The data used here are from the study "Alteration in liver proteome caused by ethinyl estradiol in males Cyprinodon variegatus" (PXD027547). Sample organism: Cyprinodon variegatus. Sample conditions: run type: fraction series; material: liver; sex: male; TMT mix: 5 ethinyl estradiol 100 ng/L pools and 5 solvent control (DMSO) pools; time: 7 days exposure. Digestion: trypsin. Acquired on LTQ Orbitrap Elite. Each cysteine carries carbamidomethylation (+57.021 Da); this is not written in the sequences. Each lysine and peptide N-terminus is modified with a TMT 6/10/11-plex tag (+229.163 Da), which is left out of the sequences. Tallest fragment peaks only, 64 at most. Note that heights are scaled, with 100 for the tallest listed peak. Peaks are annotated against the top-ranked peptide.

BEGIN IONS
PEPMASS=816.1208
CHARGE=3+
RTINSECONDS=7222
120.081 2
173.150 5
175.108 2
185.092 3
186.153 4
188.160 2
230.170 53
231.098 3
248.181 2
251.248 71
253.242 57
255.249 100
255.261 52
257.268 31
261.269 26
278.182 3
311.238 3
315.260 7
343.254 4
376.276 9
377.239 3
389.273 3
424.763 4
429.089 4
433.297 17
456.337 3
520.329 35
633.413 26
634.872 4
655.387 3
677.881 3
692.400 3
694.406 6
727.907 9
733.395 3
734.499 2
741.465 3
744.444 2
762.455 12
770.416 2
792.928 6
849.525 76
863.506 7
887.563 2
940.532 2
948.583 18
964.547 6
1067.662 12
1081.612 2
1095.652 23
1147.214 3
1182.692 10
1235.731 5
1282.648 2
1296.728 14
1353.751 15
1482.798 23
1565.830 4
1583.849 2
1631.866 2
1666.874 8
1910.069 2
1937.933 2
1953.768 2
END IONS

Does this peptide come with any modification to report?
No reportable modification.

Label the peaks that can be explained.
{"imm(F)": 120.081, "intact tag": 230.170, "y1": 376.276, "b1": 377.239, "y2": 433.297, "y3": 520.329, "y4": 633.413, "b9-NH3^2+": 733.395, "b2": 734.499, "y5-H2O": 744.444, "y5": 762.455, "b3": 849.525, "y6": 863.506, "b4": 948.583, "y7": 964.547, "a5": 1067.662, "b5": 1095.652, "b6": 1182.692, "b7": 1296.728, "b8": 1353.751, "b9": 1482.798, "b10-H2O": 1565.830, "b10": 1583.849, "b11-H2O": 1666.874}

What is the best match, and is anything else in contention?
FKDVFSNGETTELSGK, probability 0.99

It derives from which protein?
Dehydrogenase/reductase (SDR family) member 1 (A0A3Q2CI36), residues 216 to 231.